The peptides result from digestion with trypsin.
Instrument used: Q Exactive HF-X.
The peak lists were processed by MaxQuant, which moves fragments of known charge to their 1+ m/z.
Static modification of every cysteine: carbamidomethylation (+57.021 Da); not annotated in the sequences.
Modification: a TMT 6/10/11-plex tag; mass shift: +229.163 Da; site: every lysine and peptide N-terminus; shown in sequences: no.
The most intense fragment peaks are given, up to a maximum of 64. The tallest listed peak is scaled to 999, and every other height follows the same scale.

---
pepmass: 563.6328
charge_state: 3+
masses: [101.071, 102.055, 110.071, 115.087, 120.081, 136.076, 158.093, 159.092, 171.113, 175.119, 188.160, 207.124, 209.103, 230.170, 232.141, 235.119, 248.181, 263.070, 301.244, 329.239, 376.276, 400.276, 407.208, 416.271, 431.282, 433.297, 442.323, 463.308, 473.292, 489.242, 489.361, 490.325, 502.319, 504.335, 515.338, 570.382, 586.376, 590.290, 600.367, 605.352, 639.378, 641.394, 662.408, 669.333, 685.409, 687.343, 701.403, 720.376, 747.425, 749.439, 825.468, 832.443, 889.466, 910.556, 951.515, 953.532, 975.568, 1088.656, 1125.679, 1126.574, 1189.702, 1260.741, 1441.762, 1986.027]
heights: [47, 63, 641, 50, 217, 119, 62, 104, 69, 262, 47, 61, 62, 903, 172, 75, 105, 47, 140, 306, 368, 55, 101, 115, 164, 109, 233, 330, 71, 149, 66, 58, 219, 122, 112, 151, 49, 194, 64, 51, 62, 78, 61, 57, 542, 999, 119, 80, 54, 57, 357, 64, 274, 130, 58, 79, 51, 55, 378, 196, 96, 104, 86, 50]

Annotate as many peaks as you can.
{"y1": 175.12, "y2": 232.14, "y5": 489.24, "y6": 590.29, "y7": 687.34, "b1": 329.24, "b2": 442.32, "b3": 570.38, "b4": 685.41, "b5": 832.44, "b6": 889.47, "y1-NH3": 158.09, "y7-H2O": 669.33, "b6-CH4SO": 825.47, "a1": 301.24, "Q immonium": 101.07, "E immonium": 102.06, "tag ion": 230.17}

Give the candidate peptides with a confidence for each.
VLQDM(+15.99)GLPTGAEGR (99%)

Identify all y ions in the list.
y1, y2, y5, y6 and y7.

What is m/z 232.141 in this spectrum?
That's y2 at m/z 232.141, in other words the last 2 residues (GR), charge 1+.

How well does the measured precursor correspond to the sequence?
The m/z should be 563.6328 in theory, so the error is 0.0 ppm.

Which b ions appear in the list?
b1, b2, b3, b4, b5 and b6.